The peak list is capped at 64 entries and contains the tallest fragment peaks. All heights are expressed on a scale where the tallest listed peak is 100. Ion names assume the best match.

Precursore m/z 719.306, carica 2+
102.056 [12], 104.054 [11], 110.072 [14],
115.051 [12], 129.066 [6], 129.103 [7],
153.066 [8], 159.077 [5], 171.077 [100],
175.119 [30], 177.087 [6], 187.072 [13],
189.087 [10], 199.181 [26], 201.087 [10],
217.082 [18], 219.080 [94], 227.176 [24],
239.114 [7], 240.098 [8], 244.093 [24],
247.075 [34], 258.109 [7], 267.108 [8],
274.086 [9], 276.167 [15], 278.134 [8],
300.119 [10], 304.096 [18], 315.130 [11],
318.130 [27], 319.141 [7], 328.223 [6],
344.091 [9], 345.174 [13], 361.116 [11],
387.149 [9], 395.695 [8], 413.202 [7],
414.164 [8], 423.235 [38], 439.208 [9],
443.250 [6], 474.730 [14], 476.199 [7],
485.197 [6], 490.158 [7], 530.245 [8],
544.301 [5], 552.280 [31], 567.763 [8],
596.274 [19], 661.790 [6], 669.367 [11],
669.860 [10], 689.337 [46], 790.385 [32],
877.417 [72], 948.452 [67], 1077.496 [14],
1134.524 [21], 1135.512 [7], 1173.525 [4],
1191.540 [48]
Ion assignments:
102.056 → E immonium
104.054 → M immonium
110.072 → H immonium
115.051 → int(GG)
159.077 → int(AS)
171.077 → int(ST-H2O)
175.119 → y1+
187.072 → int(GE)
189.087 → int(ST)
201.087 → int(EA)
219.080 → a2+
239.114 → int(TH)
240.098 → int(GEA-H2O)
244.093 → int(GGE)
247.075 → b2+
258.109 → int(GEA)
267.108 → int(HE)
276.167 → y2+
304.096 → b3+
315.130 → int(GGEA)
361.116 → b4+
395.695 → y6++
423.235 → y3+
439.208 → y7++
474.730 → y8++
490.158 → b5+
530.245 → y9-H2O++
552.280 → y4+
567.763 → y10++
596.274 → y11++
661.790 → y12++
689.337 → y5+
790.385 → y6+
877.417 → y7+
948.452 → y8+
1077.496 → y9+
1134.524 → y10+
1173.525 → y11-H2O+
1191.540 → y11+
Top candidate: DMGGEASTHEFTR [99%]
Molecular formula: C58H88N18O23S; Cleavages seen: 12 of 12; From protein: Isocitrate dehydrogenase [NAD] subunit 1, mitochondrial (tca-6, Q7SFV4); Species: Neurospora crassa; Observed mass: 1436.597 Da

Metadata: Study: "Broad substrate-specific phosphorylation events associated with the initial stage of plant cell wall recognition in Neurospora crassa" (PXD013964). The sample comes from Neurospora crassa. Sample details: strain: FGSC 2489; genotype: wild type; medium: Vogel's salts, pre-grown on 2% sucrose; treatment: D-galacturonic acid + L-rhamnose; dose: 1 mM each; time: 2 minute. The proteins underwent trypsin digestion. Mass spectrometer used: Q Exactive.